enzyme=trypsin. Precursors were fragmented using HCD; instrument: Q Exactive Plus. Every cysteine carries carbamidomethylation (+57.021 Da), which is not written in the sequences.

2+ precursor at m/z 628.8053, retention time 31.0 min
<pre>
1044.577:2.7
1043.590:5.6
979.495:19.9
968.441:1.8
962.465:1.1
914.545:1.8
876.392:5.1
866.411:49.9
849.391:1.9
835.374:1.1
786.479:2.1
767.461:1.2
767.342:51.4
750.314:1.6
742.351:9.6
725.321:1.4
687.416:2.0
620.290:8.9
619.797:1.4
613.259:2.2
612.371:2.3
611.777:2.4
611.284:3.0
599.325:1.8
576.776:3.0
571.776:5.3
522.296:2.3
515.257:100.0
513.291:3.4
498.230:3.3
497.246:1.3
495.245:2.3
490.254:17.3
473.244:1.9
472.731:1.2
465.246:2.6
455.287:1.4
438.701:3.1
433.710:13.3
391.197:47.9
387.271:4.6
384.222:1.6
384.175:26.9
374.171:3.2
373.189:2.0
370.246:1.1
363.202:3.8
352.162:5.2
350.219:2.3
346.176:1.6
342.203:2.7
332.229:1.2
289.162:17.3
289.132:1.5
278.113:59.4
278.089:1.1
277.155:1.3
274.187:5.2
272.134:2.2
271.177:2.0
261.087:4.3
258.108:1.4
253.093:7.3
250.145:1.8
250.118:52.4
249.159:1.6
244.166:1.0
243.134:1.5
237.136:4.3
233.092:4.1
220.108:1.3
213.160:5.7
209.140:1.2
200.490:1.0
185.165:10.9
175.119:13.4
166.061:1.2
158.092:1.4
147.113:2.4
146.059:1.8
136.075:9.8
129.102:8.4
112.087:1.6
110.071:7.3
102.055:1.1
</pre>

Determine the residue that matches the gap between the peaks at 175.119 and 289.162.
The spacing of 114.043 matches asparagine (N), whose residue mass is 114.043.

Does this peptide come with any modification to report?
No, nothing to report.

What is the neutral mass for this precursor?
The calculation (m/z − 1.00728) × 2 returns 1255.596 Da.

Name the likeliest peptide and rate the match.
{"NYIVHDPENR": "99%"}

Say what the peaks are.
Imm-E (102.06) | Imm-H (110.07) | Imm-R-NH3 (112.09) | Imm-Y (136.08) | y1-NH3 (158.09) | y1 (175.12) | VH-CO internal (209.14) | VH internal (237.14) | YI-CO internal (249.16) | a2 (250.12) | HD internal (253.09) | b2-NH3 (261.09) | y2-NH3 (272.13) | YI internal (277.16) | b2 (278.11) | y2 (289.16) | IVH internal (350.22) | VHD internal (352.16) | a3 (363.20) | b3-H2O (373.19) | b3-NH3 (374.17) | y6^2+ (384.18) | b3 (391.20) | y7^2+ (433.71) | IVHD internal (465.25) | b4-NH3 (473.24) | y8^2+ (490.25) | y4-H2O (497.25) | y4-NH3 (498.23) | y4 (515.26) | y5-NH3 (613.26) | parent-H2O^2+ (619.80) | parent-NH3^2+ (620.29) | b6-NH3 (725.32) | b6 (742.35) | y6-NH3 (750.31) | y6 (767.34) | y7-NH3 (849.39) | y7 (866.41) | y8-NH3 (962.47) | b8 (968.44) | y8 (979.50)
Further peaks fit a co-eluting peptide: IVEQVNQIGKK [z=2] - y1 (147.11) | b2 (213.16) | y3 (332.23) | b3 (342.20) | y6 (687.42) | y7 (786.48) | y8 (914.55) | y9 (1043.59)